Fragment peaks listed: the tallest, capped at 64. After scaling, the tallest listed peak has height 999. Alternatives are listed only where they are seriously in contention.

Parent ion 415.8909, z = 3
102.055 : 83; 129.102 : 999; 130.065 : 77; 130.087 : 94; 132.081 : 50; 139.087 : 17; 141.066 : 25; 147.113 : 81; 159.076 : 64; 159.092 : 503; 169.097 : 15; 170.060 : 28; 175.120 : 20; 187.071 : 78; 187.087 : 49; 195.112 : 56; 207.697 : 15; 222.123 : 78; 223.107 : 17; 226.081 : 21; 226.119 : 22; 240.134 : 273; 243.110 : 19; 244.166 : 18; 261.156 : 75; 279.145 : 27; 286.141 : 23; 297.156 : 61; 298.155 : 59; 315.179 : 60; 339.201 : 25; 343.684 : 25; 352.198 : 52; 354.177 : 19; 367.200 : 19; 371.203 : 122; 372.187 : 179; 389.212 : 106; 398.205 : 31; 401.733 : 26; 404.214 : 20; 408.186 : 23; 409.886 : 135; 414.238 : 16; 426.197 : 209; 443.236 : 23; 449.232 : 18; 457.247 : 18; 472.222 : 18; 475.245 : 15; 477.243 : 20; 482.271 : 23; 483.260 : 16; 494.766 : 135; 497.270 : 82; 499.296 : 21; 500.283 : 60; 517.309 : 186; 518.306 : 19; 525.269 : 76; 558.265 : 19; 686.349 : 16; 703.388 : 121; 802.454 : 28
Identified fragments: 102.055 -> a1 | 129.102 -> y1-H2O | 130.087 -> y1-NH3 | 147.113 -> y1 | 159.076 -> GE-CO internal | 159.092 -> imm. W | 187.071 -> GE internal | 195.112 -> y3++ | 240.134 -> b2-H2O | 243.110 -> QN internal | 261.156 -> y2 | 286.141 -> GEV internal | 297.156 -> b3-H2O | 315.179 -> WK internal | 343.684 -> y5-NH3++ | 352.198 -> y5++ | 371.203 -> y3-H2O | 372.187 -> y3-NH3 | 389.212 -> y3 | 401.733 -> y6++ | 409.886 -> precursor-H2O+++ | 414.238 -> KGEV internal | 426.197 -> b4-H2O | 457.247 -> y7-H2O++ | 472.222 -> GEVW internal | 494.766 -> y8++ | 499.296 -> y4-H2O | 500.283 -> y4-NH3 | 517.309 -> y4 | 525.269 -> b5-H2O | 703.388 -> y5 | 802.454 -> y6
ID: EKGEVWKQNK
ID confidence: 0.99
Elemental formula: C55H88N16O17
Calculated mass: 1244.6513 Da
Precursor error: -0.4 ppm
Backbone bonds with an ion: 7 of 9
Protein: Low-density lipoprotein receptor-related protein 2 (LRP2, P98164)
Position in protein: 4290-4299
Precursor neutral mass: 1244.651 Da

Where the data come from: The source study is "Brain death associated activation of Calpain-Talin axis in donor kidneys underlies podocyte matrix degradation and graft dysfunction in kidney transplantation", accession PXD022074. Species of origin: Homo sapiens. Recorded for this sample: run type: fraction series; material: kidney cortex biopsy, pooled; fraction: gel slice 01. Protein cleavage by trypsin. The spectra were recorded on Q Exactive HF.